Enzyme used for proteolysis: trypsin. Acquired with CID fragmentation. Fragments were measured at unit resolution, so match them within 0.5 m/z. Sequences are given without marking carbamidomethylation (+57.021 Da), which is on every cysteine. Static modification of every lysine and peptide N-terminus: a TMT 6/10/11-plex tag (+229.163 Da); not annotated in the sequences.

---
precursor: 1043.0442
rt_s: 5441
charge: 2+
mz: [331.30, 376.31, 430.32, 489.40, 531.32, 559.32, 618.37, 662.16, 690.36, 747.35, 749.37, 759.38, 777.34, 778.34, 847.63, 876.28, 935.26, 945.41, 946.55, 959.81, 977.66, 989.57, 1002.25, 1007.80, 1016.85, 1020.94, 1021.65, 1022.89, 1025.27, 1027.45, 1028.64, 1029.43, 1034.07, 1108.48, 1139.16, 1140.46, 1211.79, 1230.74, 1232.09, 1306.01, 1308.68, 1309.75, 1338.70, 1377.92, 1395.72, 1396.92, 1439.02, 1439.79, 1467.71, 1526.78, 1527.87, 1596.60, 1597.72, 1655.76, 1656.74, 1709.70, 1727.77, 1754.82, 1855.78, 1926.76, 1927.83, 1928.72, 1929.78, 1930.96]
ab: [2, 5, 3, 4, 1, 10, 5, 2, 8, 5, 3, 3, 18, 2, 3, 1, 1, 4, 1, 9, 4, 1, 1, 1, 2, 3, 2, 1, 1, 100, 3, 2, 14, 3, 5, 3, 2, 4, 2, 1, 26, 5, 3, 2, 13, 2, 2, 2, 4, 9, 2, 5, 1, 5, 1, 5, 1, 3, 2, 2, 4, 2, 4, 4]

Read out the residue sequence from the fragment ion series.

Precursor m/z 1043.0442 at 2+ works out to 2084.074 Da neutral mass.

Reading the y ions from the C-terminus, with water plus a proton (19.018) as the start:
y1 376.31: +357.29 = K(+229.16)
y2 489.40: +113.09 = L/I
y3 618.37: +128.97 = E
y4 747.35: +128.98 = E
y6 977.66: +230.31 = a gap that may be D + D, or E + T, or M + V (this step gives no order)
y7 1140.46: +162.80 = Y
y9 1308.68: +168.22 = a gap that may be A + P (this step gives no order)
y10 1395.72: +87.04 = S
y11 1526.78: +131.06 = M
y12 1655.76: +128.98 = E
y13 1754.82: +99.06 = V
Step from the last y ion to MH+: 330.26 = T with the terminal +229.16

b ions, from the N-terminus, starting at a proton (1.007):
b2 430.32: +429.31 = a gap that may be A + E, or L/I + S, or T + V, after taking off the terminal +229.16 (this step gives no order)
b3 559.32: +129.00 = E
b4 690.36: +131.04 = M
b5 777.34: +86.98 = S
b7 945.41: +168.07 = a gap that may be A + P (this step gives no order)
b8 1108.48: +163.07 = Y
b10 1338.70: +230.22 = a gap that may be D + D, or E + T, or M + V (this step gives no order)
b11 1467.71: +129.01 = E
b12 1596.60: +128.89 = E
b13 1709.70: +113.10 = L/I
Step from the final b ion to the whole peptide (MH+ - H2O): 357.37 = K(+229.16)

So far the sequence reads TVEMS[168.07 Da]Y[230.22 Da]EELK, with masses in place of the unread parts. Read L as L or I.

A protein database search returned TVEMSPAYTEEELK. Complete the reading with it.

- PA: calculated 168.090, observed 168.07
- TE: calculated 230.090, observed 230.22
The whole peptide comes to 2084.075 Da, against 2084.074 measured.

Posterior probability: 0.99
Matched peaks:
y1 376.31
b2 430.32
y2 489.40
a3 531.32
b3 559.32
y3 618.37
b4 690.36
y4 747.35
a5 749.37
b5-18 759.38
b5 777.34
b5 isotope 778.34
b7 945.41
b7 isotope 946.55
y6 977.66
p-18^2+ 1034.07
b8 1108.48
y7 1140.46
y9 1308.68
y9 isotope 1309.75
b10 1338.70
y10 1395.72
b11 1467.71
y11 1526.78
y11 isotope 1527.87
b12 1596.60
b12 isotope 1597.72
y12 1655.76
y12 isotope 1656.74
b13 1709.70
y13 1754.82